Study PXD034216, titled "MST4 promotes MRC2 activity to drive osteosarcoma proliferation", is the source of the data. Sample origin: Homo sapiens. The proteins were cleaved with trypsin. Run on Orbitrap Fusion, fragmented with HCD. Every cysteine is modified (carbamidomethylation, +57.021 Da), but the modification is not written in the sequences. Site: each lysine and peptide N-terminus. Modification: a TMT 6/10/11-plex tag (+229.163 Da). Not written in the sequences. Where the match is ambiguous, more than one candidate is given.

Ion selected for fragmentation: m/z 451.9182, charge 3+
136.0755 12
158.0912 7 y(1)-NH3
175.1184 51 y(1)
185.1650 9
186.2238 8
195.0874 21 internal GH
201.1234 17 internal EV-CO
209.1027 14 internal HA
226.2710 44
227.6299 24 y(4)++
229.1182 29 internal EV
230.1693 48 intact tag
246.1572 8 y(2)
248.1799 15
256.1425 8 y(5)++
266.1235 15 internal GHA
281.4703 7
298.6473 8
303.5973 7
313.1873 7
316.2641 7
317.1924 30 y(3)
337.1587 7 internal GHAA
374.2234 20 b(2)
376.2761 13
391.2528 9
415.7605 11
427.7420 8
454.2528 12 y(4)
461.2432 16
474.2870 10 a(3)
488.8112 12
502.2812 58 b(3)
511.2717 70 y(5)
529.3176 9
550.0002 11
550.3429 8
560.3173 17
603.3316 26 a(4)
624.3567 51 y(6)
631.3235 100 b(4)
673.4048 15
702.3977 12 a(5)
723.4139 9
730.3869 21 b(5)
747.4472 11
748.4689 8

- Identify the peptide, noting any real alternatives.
  * GSQEVLGHAAR 0.99

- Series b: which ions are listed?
  b2, b3, b4 and b5.

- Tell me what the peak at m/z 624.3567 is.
  m/z 624.3567 is due to y(6), that is, the last 6 residues (LGHAAR), charge 1+.

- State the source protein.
  Man(5)GlcNAc(2)-PP-dolichol translocation protein RFT1 (RFT1, Q96AA3), residues 2 to 12.

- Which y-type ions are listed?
  y1, y2, y3, y4, y5 and y6.